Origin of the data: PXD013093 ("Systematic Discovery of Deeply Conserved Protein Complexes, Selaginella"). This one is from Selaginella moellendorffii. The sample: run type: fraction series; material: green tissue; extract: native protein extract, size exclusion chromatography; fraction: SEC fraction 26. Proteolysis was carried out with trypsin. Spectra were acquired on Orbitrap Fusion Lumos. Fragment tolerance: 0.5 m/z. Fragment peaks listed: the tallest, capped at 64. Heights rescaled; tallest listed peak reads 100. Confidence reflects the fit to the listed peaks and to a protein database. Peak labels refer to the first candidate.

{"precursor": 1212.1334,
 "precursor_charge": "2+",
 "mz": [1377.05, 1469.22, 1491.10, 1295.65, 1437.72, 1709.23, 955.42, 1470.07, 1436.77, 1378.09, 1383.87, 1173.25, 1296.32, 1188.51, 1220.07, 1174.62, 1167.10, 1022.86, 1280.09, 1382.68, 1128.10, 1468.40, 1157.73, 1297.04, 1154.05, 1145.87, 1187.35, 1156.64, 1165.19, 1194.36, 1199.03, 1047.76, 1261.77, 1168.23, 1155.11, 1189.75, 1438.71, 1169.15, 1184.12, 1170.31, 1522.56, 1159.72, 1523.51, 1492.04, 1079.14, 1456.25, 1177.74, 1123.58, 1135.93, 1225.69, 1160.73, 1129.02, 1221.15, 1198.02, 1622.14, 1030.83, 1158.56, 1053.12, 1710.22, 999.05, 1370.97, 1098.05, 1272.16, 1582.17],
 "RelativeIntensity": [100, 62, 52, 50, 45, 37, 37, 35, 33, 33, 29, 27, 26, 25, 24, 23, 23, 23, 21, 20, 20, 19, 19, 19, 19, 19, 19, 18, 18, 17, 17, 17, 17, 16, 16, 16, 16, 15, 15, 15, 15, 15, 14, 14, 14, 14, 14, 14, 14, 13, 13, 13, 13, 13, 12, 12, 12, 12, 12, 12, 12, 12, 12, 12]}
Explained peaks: 1022.86 is y9; 1135.93 is y10; 1280.09 is y12; 1377.05 is y13; 1491.10 is y14; 1622.14 is y15; 1709.23 is y16; 1047.76 is b9; 1030.83 is b9-NH3; 1383.87 is b13-H2O; 1378.09 is y13 13C; 1492.04 is y14 13C; 1710.22 is y16 13C
Likeliest peptide: VIQNFISMNPGSLDFNVISLSK
Reliability: good
Modified residues: none
Molecular formula: C109H175N27O33S
Error: -1.8 ppm
Intensity explained: 27%
Protein match: Ubiquitin carboxyl-terminal hydrolase (SELMODRAFT_95093, D8RJ95)
Protein positions: 218-239
Species: Selaginella moellendorffii
Observed mass: 2422.252 Da